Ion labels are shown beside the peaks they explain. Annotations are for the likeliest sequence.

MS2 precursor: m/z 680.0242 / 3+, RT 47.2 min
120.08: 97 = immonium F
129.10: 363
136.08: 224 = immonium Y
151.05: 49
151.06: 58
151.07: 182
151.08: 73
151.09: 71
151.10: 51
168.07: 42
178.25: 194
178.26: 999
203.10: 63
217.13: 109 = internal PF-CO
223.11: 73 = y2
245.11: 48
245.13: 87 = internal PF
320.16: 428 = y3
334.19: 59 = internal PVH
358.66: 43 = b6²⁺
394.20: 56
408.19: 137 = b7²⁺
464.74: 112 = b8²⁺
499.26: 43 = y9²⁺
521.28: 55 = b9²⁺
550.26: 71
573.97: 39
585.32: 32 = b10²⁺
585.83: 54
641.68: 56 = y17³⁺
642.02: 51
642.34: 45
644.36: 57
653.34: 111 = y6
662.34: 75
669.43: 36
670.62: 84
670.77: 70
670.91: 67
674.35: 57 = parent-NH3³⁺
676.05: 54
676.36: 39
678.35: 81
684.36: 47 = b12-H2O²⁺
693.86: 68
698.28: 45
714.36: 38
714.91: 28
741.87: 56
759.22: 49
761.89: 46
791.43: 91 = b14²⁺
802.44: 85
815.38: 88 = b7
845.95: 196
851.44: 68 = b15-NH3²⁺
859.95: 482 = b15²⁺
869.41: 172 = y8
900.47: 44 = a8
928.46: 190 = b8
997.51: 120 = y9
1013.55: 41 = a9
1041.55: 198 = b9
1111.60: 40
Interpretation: DGSHRYVILKSEPVHPFG (high)
Formula: C93H140N26O26 | Theoretical neutral mass: 2037.0432 Da | Bonds covered: 10 of 17 | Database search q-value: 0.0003 | Stretches of unproven order: G2-Y6, S11-E12, P13-V14, F17-G18

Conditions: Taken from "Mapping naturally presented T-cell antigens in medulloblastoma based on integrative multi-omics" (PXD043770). Species sampled: Homo sapiens. Sample conditions: material: brain tumor tissue; clinical group: medulloblastoma; extract: HLA class II immunoprecipitation (Tü39 and L243). No enzymatic digestion preceded the measurement of these peptides. Acquired on Orbitrap Fusion Lumos with HCD.